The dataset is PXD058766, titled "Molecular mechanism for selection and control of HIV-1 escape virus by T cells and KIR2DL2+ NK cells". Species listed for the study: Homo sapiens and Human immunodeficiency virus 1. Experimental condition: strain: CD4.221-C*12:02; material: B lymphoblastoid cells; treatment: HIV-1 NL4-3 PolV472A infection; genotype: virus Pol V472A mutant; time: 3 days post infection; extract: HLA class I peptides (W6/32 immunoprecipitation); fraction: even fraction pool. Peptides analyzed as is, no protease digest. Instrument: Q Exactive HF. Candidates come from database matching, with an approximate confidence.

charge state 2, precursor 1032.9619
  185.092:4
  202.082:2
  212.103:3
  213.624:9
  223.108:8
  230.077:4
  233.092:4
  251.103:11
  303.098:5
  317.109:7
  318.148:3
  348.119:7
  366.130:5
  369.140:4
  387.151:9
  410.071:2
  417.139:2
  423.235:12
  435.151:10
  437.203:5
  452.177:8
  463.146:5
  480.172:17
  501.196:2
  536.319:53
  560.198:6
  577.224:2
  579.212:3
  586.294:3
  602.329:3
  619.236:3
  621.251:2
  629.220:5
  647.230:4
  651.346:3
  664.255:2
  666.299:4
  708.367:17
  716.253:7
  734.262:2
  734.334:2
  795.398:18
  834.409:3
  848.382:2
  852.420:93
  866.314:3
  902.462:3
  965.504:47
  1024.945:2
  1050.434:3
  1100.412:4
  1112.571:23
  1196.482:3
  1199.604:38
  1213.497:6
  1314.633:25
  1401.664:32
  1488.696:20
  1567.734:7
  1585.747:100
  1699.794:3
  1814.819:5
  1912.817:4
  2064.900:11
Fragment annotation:
423.24 y3 +RTF
536.32 y4 +L
651.35 y5 +D
708.37 y6 +G
795.40 y7 +S
852.42 y8 +G
965.50 y9 +L
1112.57 y10 +F
1199.60 y11 +S
1314.63 y12 +D
1401.66 y13 +S
1488.70 y14 +S
1585.75 y15 +P
1699.79 y16 +N
1814.82 y17 +D
251.10 b2 +YS
366.13 b3 +D
480.17 b4 +N
577.22 b5 +P
664.26 b6 +S
866.31 b8 +SD
1100.41 b10 +SF
1213.50 b11 +L
834.41 y8-H2O
1567.73 y15-H2O
233.09 b2-H2O
348.12 b3-H2O
463.15 b4-NH3
560.20 b5-NH3
647.23 b6-NH3
734.26 b7-NH3
1196.48 b11-NH3
223.11 a2
452.18 a4
2064.90 p
185.09 int PS
202.08 int GSG
212.10 int NP
230.08 int DN
317.11 int SDN
387.15 int PSSD
621.25 int PSSDSF
Assignment: YSDNPSSDSFLGSGDLRTF
Certainty: 99%
Modified residues: none
Error: +1.0 ppm
Matched intensity: 88%
Cleavages seen: 15 of 18
Source protein: Sentrin-specific protease 1 (SENP1, Q9P0U3)
Order not shown by the fragments: Y1-S2, R17-F19